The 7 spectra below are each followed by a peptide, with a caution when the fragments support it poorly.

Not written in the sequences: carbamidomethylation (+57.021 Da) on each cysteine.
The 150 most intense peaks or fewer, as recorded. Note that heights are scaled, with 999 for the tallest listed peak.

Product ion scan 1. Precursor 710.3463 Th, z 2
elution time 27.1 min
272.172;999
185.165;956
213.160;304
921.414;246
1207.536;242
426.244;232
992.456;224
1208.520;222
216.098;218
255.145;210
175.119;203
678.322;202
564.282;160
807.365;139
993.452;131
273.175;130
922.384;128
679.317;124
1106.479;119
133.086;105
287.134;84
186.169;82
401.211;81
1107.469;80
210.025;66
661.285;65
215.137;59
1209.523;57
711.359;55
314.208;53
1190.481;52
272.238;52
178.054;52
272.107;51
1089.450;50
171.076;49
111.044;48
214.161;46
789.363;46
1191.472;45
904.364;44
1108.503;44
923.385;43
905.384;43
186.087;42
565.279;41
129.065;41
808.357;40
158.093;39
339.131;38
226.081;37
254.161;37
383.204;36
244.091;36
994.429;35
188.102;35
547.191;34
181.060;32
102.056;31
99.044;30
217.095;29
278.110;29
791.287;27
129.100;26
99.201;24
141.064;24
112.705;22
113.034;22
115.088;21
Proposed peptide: VITNANENYEPR (prob. 99%)
Formula: C60H94N18O22
Calculated monoisotopic mass: 1418.6790 Da
What each peak is: y1 at 175.119, y2 at 272.172, y3 at 401.211, y4 at 564.282, y5 at 678.322, y6 at 807.365, y7 at 921.414, y8 at 992.456, y9 at 1106.479, y10 at 1207.536, b2 at 213.160, b3 at 314.208, y1-NH3 at 158.093, y2-H2O at 254.161, y2-NH3 at 255.145, y3-H2O at 383.204, y6-H2O at 789.363, y9-NH3 at 1089.450, a2 at 185.165, internal NA at 186.087, internal TN-CO at 188.102, internal IT at 215.137, internal TN at 216.098, internal NE-H2O at 226.081, internal NE at 244.091, internal TNA at 287.134, immonium E at 102.056, a2 iso1 at 186.169, b2 iso1 at 214.161, y2 iso1 at 273.175, y8 iso1 at 993.452

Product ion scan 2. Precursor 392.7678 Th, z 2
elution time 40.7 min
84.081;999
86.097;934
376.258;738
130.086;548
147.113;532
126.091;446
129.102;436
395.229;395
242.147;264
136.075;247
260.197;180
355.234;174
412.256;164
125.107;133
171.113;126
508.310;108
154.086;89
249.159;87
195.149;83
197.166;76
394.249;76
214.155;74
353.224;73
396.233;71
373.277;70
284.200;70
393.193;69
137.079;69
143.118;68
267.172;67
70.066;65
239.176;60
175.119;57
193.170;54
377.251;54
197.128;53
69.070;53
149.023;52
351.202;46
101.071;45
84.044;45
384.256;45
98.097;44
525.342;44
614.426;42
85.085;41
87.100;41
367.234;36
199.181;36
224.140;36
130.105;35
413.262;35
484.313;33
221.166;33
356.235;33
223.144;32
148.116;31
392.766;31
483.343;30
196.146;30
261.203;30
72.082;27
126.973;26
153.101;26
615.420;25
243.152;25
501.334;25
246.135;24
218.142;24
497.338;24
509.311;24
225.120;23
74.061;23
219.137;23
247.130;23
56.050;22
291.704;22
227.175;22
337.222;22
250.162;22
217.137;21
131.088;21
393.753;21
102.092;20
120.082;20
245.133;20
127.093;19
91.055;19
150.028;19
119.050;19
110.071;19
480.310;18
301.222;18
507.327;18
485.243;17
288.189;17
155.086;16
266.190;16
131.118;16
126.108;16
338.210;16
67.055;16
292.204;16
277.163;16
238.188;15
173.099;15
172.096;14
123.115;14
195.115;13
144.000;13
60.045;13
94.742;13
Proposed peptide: LGLQILK (prob. 95%)
Formula: C37H69N9O9
Calculated monoisotopic mass: 783.5218 Da
What each peak is: y1 at 147.113, y2 at 260.197, y3 at 373.277, y4 at 501.334, y5 at 614.426, b2 at 171.113, b3 at 284.200, b4 at 412.256, b5 at 525.342, y1-H2O at 129.102, y1-NH3 at 130.086, y4-NH3 at 484.313, b2-H2O at 153.101, b3-H2O at 266.190, b4-NH3 at 395.229, b5-H2O at 507.327, b5-NH3 at 508.310, a2 at 143.118, parent-NH3++ at 384.256, parent++ at 392.766, internal LQI at 355.234, immonium Q-NH3 at 84.044, immonium K-NH3 at 84.081, immonium L/I at 86.097, immonium Q at 101.071, immonium K-NH3 iso1 at 85.085, immonium L/I iso1 at 87.100, y1-H2O iso1 at 130.105, y1-NH3 iso1 at 131.088, y1 iso1 at 148.116, y2 iso1 at 261.203, internal LQI iso1 at 356.235, b4-NH3 iso1 at 396.233, b4 iso1 at 413.262, b5-NH3 iso1 at 509.311

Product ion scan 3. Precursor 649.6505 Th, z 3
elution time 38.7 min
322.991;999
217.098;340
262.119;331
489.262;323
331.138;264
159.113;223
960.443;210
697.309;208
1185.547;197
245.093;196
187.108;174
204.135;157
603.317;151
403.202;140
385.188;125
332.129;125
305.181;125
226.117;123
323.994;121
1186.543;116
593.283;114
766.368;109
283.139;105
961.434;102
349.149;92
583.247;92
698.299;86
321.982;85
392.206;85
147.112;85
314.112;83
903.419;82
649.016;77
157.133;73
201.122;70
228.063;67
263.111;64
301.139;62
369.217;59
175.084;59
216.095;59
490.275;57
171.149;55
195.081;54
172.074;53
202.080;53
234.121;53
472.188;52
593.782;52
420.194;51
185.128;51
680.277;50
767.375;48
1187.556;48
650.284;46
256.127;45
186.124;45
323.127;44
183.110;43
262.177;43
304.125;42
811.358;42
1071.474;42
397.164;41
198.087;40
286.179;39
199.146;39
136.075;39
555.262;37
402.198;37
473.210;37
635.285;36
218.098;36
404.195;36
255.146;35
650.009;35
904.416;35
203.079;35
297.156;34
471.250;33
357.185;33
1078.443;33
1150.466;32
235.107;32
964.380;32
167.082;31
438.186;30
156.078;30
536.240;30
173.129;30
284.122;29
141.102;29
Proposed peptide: FNSVVTNPQGHYNPSTGK (prob. 99%)
Formula: C85H127N25O28
Calculated monoisotopic mass: 1945.9282 Da
What each peak is: y1 at 147.112, y2 at 204.135, y3 at 305.181, y4 at 392.206, y5 at 489.262, y6 at 603.317, y7 at 766.368, y8 at 903.419, y9 at 960.443, y11 at 1185.547, y11++ at 593.283, b2 at 262.119, b3 at 349.149, y2-H2O at 186.124, y2-NH3 at 187.108, y5-H2O at 471.250, y10-NH3 at 1071.474, y10-NH3++ at 536.240, b2-NH3 at 245.093, b3-H2O at 331.138, b3-NH3 at 332.129, a2 at 234.121, internal PQG at 283.139, internal PQGH at 420.194, internal GHYN at 472.188, immonium Y at 136.075, y11++ iso1 at 593.782, y7 iso1 at 767.375, y8 iso1 at 904.416, y11 iso1 at 1186.543, y11 iso2 at 1187.556

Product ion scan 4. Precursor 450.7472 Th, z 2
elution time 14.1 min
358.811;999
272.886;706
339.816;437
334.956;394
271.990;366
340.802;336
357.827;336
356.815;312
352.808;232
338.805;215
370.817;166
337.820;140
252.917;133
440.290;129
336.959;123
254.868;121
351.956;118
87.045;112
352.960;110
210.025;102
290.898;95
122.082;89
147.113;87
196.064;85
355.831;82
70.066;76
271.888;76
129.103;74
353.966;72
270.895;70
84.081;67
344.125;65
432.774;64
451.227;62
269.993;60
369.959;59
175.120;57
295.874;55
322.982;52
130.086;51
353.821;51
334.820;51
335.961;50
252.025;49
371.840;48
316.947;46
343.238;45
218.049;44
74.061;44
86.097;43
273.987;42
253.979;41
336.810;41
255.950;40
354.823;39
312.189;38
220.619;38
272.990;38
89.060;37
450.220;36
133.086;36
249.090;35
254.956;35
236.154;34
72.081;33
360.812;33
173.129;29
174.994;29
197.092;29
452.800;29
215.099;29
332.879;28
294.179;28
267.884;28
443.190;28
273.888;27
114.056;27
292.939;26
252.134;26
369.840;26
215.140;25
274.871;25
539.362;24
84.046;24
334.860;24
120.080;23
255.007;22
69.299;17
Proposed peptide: [Acetyl]-ATM[Oxidation]VPPVK (prob. 90%)
Formula: C40H69N9O12S
Calculated monoisotopic mass: 899.4786 Da
What each peak is: y1 at 147.113, y3 at 343.238, y4 at 440.290, y5 at 539.362, b1 at 114.056, b2 at 215.099, y1-H2O at 129.103, y1-NH3 at 130.086, b2-H2O at 197.092, b3-H2O at 344.125, b4-H2O at 443.190, immonium P at 70.066, immonium V at 72.081, immonium T at 74.061, immonium K-NH3 at 84.081

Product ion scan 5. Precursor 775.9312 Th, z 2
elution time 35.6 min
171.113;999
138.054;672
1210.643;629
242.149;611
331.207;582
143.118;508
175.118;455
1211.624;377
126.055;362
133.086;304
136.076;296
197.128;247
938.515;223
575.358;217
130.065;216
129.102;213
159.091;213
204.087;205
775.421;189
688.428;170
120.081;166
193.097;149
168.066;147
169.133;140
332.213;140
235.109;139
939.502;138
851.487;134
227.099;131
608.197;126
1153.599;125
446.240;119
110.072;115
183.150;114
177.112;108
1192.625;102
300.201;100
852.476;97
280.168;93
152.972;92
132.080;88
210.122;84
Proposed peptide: VAAVGSQSYLSSILR (prob. 99%)
Formula: C68H115N19O22
Calculated monoisotopic mass: 1549.8464 Da
What each peak is: y1 at 175.118, y5 at 575.358, y6 at 688.428, y7 at 851.487, y8 at 938.515, y10 at 1153.599, y11 at 1210.643, b2 at 171.113, b3 at 242.149, y11-H2O at 1192.625, a2 at 143.118, immonium Y at 136.076

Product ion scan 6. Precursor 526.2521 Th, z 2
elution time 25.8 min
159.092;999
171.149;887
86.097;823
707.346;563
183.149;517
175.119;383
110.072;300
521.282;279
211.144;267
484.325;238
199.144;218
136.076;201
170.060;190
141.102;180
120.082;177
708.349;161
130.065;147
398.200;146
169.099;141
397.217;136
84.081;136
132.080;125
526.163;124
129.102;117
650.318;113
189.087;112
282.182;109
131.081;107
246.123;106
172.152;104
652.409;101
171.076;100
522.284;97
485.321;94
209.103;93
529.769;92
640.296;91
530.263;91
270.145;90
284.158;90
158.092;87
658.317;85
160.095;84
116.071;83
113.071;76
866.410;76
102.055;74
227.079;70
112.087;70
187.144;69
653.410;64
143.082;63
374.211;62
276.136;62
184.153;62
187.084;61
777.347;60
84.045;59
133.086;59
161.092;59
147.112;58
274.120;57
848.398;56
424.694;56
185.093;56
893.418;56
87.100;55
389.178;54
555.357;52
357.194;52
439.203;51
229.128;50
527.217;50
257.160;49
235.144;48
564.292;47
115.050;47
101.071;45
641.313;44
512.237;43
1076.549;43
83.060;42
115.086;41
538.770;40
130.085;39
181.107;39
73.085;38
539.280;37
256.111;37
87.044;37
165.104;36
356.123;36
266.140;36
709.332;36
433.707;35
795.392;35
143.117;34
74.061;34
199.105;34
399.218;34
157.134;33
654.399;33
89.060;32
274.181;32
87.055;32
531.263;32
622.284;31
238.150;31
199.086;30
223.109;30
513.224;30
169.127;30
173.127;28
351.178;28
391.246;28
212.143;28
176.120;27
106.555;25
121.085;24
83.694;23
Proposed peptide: ASWGEFQAR (prob. 90%)
Formula: C47H66N14O14
Calculated monoisotopic mass: 1050.4883 Da
What each peak is: y1 at 175.119, y3 at 374.211, y4 at 521.282, y5 at 650.318, y6 at 707.346, y7 at 893.418, y1-NH3 at 158.092, y2-NH3 at 229.128, y3-NH3 at 357.194, a2 at 131.081, immonium E-H2O at 84.045, immonium Q at 101.071, immonium E at 102.055, immonium R-NH3 at 112.087, immonium F at 120.082, immonium W at 159.092, immonium F iso1 at 121.085, immonium W iso1 at 160.095, y1 iso1 at 176.120, y4 iso1 at 522.284, y6 iso1 at 708.349

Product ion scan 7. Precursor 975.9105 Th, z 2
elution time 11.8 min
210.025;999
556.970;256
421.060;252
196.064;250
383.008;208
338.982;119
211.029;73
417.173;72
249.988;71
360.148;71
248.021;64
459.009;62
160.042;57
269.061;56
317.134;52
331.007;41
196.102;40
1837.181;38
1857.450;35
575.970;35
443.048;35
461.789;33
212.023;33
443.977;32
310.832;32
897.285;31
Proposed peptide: no peptide assigned

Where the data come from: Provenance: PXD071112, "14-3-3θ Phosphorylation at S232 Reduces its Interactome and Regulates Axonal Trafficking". Sample source (organism): Mus musculus. The digestion used trypsin. Note that the data were acquired on LTQ Orbitrap Velos with HCD fragmentation.